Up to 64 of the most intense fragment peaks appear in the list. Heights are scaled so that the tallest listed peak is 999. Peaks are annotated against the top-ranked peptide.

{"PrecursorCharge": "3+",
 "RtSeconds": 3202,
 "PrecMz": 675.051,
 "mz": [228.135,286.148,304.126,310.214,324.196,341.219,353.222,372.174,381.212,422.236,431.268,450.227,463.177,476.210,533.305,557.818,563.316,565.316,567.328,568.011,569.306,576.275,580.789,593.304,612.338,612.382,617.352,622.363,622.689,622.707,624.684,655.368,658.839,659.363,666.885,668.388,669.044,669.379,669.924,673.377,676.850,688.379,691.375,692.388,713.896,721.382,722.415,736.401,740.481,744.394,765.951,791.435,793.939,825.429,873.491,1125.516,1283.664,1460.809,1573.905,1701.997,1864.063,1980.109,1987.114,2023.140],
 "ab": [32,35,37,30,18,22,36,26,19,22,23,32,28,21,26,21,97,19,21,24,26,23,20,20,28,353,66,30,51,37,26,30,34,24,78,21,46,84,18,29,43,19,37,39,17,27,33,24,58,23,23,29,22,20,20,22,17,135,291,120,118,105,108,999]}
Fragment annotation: 612.382 = y5, 740.481 = y6 +K, 617.352 = y11++, 666.885 = y12++ +V, 1460.809 = y13 +Q, 1573.905 = y14 +I, 1701.997 = y15 +K, 622.363 = y16+++ +Y, 563.316 = b5, 691.375 = b6 +Q, 1283.664 = b12, 286.148 = y2-NH3, 557.818 = y10-H2O++, 304.126 = b3-H2O, 873.491 = b8-H2O, 669.044 = p-H2O+++, 669.379 = p-NH3+++, 2023.140 = p, 310.214 = int(PIV), 341.219 = int(IQV), 533.305 = int(YKIQ)
Candidate: GTYKIQVTSTGFKPIVQR [strong]
Bonds covered: 8 of 17; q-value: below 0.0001; Observed mass: 2022.131 Da; Order not fixed by the main ion series: G1-T2, T8-F12, P14-R18

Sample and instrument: Sample from Flavobacterium johnsoniae. Recorded for this sample: medium: CYE medium. Cleavage enzyme: trypsin. Instrument: timsTOF Pro.